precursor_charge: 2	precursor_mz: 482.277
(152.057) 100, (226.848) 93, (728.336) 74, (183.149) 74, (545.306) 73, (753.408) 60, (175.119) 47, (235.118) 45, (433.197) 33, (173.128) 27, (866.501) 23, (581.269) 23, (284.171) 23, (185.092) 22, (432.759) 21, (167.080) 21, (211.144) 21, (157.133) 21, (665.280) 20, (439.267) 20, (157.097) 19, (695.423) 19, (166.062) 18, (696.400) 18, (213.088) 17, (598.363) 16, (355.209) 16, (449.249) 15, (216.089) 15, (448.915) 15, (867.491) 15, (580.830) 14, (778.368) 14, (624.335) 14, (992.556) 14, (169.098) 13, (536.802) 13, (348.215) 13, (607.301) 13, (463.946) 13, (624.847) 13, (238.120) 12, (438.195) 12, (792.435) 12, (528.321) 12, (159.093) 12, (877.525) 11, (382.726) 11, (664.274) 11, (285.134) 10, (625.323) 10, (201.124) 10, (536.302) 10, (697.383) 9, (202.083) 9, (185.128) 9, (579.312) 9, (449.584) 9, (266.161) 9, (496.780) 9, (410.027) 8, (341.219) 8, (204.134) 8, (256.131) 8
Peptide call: PLGPMLAHK (prob. 75%)
Observed mass: 962.539 Da
Annotated peaks: y2 (284.171) | y3 (355.209) | y7 (753.408) | y8 (866.501) | b2 (211.144) | y2-H2O (266.161) | a2 (183.149)

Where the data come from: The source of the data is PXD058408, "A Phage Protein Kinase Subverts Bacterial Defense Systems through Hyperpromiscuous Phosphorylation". The material is from Escherichia coli. Sample details: material: cells. Proteins were proteolysed with trypsin. Fragmentation was carried out by HCD.